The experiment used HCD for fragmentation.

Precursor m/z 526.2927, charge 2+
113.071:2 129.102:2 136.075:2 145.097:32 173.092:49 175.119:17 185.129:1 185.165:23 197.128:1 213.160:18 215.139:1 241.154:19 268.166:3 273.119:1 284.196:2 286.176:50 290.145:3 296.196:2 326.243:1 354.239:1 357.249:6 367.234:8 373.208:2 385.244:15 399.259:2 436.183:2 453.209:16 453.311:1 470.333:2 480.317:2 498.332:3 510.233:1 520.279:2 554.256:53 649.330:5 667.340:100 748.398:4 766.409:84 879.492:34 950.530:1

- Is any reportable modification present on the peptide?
  No.

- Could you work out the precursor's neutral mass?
  1050.571 Da, the result of (m/z minus 1.00728) times 2.

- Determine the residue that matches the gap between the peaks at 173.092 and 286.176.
  Delta = 113.084; match: leucine or isoleucine (L/I) (residue mass 113.084).

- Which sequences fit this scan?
  TAIVLTYDR
Estimated confidence: 99%

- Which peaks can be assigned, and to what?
  136.075 imm Y
145.097 a2
173.092 b2
175.119 y1
185.129 internal AI
185.165 internal IV-CO
197.128 internal LT-H2O
213.160 internal IV
215.139 internal LT
268.166 b3-H2O
273.119 y2-NH3
284.196 internal AIV
286.176 b3
290.145 y2
326.243 internal IVL
357.249 a4
367.234 b4-H2O
385.244 b4
436.183 y3-NH3
453.209 y3
470.333 a5
480.317 b5-H2O
498.332 b5
554.256 y4
649.330 y5-H2O
667.340 y5
748.398 y6-H2O
766.409 y6
879.492 y7
950.530 y8

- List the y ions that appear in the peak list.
  y1, y2, y3, y4, y5, y6, y7 and y8.

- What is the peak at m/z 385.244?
  The peak at m/z 385.244 comes from b4, that is, the first 4 residues (TAIV), charge 1+.